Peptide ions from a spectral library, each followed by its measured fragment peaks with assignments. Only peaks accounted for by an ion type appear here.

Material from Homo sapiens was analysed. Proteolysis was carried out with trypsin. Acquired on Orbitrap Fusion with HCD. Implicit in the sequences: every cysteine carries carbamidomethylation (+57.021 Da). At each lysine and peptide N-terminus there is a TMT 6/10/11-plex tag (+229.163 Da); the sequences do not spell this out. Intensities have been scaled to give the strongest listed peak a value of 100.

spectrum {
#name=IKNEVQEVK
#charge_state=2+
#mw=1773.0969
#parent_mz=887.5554
MZ                    relative abundance    assignment
=================================================================
230.170               100                   whole tag
315.258               13                    a1
343.254               23                    b1
376.275               78                    y1
475.344               38                    y2
521.837               5                     b5^2
585.866               6                     b6^2
604.386               19                    y3
650.389               28                    b7^2
672.520               6                     a2
699.916               10                    b8^2
700.511               28                    b2
716.433               25                    y8^2
732.445               24                    y4
786.563               5                     a3
814.556               15                    b3
831.515               31                    y5
878.552               35                    precursor-H2O^2
879.047               63                    precursor-NH3^2
915.604               12                    a4
943.599               43                    b4
960.555               12                    y6
1014.671              8                     a5
1042.666              25                    b5
1057.580              7                     y7-NH3
1074.601              28                    y7
1170.725              26                    b6
1271.771              7                     a7
1299.767              57                    b7
1370.841              9                     a8
1398.834              45                    b8
1431.859              29                    y8
}
Probability correct: 99%

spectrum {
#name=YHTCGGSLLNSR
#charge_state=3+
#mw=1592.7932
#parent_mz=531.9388
MZ                    relative abundance    assignment
=================================================================
110.071               13                    imm(H)
133.043               15                    imm(C(cam))
158.092               6                     y1-NH3
175.119               18                    y1
230.170               14                    whole tag
262.085               5                     internal TC
262.151               5                     y2
265.650               28                    b2^2
293.171               17                    y5-NH3^2
307.169               16                    b3-H2O^2
316.173               18                    b3^2
359.167               6                     y3-NH3
365.239               7                     a1
376.194               17                    y3
387.183               8                     b4-H2O^2
393.234               31                    b1
396.189               10                    b4^2
424.700               11                    b5^2
444.205               5                     b6-H2O^2
453.210               13                    b6^2
473.726               4                     y9-NH3^2
487.722               18                    b7-H2O^2
489.278               34                    y4
496.727               13                    b7^2
502.297               16                    a2
525.935               33                    precursor-H2O^3
530.293               52                    b2
544.264               5                     b8-H2O^2
602.363               21                    y5
613.330               10                    b3-H2O
631.340               13                    b3
689.395               22                    y6
746.416               34                    y7
785.429               6                     y8-H2O
786.415               4                     y8-NH3
803.438               100                   y8
963.468               42                    y9
992.449               4                     b7
1064.511              8                     y10
}
Probability correct: 99%